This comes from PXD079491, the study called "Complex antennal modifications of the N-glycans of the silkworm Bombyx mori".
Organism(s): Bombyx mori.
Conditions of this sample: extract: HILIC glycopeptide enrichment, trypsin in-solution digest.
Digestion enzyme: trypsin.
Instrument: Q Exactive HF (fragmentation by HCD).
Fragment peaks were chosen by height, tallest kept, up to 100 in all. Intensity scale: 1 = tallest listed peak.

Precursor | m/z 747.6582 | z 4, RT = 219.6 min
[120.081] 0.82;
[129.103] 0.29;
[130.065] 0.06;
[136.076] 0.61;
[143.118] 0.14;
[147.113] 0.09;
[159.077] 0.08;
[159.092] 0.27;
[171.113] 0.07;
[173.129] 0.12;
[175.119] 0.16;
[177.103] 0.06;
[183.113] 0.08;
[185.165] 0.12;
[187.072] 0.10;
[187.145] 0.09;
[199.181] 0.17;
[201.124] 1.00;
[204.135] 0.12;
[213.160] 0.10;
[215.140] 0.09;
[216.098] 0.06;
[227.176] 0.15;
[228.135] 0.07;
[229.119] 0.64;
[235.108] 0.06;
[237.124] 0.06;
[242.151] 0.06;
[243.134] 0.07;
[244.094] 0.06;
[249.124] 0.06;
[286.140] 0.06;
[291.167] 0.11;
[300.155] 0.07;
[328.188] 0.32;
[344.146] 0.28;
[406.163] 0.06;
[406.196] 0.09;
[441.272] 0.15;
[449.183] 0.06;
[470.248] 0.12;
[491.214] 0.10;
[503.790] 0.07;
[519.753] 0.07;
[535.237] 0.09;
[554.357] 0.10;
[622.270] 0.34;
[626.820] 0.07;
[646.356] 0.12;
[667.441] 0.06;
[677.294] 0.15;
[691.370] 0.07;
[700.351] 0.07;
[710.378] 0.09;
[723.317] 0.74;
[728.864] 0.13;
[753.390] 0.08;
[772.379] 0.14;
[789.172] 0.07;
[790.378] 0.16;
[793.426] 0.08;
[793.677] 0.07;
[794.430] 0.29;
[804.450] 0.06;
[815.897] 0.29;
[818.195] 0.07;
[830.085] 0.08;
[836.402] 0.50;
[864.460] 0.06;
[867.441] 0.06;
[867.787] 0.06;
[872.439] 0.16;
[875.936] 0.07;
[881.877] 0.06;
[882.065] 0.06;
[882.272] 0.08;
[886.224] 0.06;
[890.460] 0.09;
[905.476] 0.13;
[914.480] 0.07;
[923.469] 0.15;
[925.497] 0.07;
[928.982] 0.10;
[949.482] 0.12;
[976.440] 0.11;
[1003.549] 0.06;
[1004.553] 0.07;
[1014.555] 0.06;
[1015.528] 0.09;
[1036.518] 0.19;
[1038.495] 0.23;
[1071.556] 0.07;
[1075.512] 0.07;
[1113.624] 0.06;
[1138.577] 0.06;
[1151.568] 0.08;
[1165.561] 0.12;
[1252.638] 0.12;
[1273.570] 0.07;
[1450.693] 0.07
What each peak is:
y1 175.119
y4 470.248
y7 794.430
y8 923.469
y9 1038.495
y9++ 519.753
y11 1252.638
y11++ 626.820
y12++ 700.351
y13++ 728.864
y14++ 772.379
y15++ 815.897
y16++ 872.439
y17++ 928.982
b2 229.119
b3 328.188
b4 441.272
b5 554.357
b6 667.441
b10-H2O 1113.624
a2 201.124
AS internal 159.077
LV-CO internal 185.165
TL-CO internal 187.145
IL-CO internal 199.181
LV internal 213.160
TL internal 215.140
IL internal 227.176
QV internal 228.135
FT internal 249.124
LYE internal 406.196
imm F 120.081
imm Y 136.076
Proposed sequence: DLVILLYETALLSSGFTLDEPQVHASR
ID confidence: secure, 99%
Alternatives: none found
Modifications: none; Molecular formula: C135H215N33O43; Theoretical neutral mass: 2986.5652 Da; Mass error: +12.9 ppm; Matched intensity: 48%; Neutral mass: 2986.604 Da